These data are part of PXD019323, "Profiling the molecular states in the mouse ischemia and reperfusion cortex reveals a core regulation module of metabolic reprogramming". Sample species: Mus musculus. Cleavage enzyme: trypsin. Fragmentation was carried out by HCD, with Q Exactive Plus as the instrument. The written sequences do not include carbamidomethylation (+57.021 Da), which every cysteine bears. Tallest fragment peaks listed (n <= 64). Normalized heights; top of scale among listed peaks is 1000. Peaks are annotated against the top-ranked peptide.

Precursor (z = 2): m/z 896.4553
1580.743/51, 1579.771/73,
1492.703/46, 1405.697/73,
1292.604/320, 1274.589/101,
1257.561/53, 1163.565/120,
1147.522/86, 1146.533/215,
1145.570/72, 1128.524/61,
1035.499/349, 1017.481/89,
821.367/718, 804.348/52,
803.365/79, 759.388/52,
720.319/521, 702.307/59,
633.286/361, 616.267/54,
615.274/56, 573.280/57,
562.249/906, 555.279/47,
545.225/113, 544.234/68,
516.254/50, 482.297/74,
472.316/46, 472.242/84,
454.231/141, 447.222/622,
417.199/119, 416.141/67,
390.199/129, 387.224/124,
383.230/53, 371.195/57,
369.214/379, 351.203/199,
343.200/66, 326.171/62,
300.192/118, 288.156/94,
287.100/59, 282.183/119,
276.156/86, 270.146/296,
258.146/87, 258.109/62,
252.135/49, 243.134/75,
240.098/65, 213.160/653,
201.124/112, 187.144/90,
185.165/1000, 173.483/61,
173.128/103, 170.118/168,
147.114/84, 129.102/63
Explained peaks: 129.102 y1-H2O; 147.114 y1; 173.128 int IS-CO; 185.165 a2; 201.124 int IS; 213.160 b2; 240.098 int EQ-H2O; 243.134 int IE; 258.109 int EQ; 258.146 y2-H2O; 270.146 int ISS-H2O; 276.156 y2; 282.183 b3-H2O; 287.100 int DGN; 288.156 int ISS; 300.192 b3; 343.200 int QK[hydroxyisobutyryl]; 369.214 b4-H2O; 371.195 int IEQ; 387.224 b4; 390.199 y3; 416.141 int DGNE; 417.199 int SSIE; 447.222 y4; 454.231 int EQK[hydroxyisobutyryl]-H2O; 472.242 int EQK[hydroxyisobutyryl]; 482.297 b5-H2O; 544.234 y5-H2O; 545.225 y5-NH3; 562.249 y5; 573.280 y10-H2O^2; 615.274 y6-H2O; 616.267 y6-NH3; 633.286 y6; 702.307 y7-H2O; 720.319 y7; 803.365 y8-H2O; 804.348 y8-NH3; 821.367 y8; 1017.481 y9-H2O; 1035.499 y9; 1146.533 y10-NH3; 1163.565 y10; 1274.589 y11-H2O; 1292.604 y11; 1405.697 y12; 1492.703 y13
Candidate peptides: {"VISSIEQK[hydroxyisobutyryl]TSADGNEK": "90%"}
Modifications: hydroxyisobutyrylation on K8 | Error: +3.5 ppm | Share of listed intensity explained: 88% | Bonds covered: 14 of 15 | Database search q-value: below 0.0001 | Protein: 14-3-3 protein gamma (Ywhag, P61982) | Protein positions: 62-77 | Species: Mus musculus | Measured neutral mass: 1790.896 Da | Stretches of unproven order: V1-I2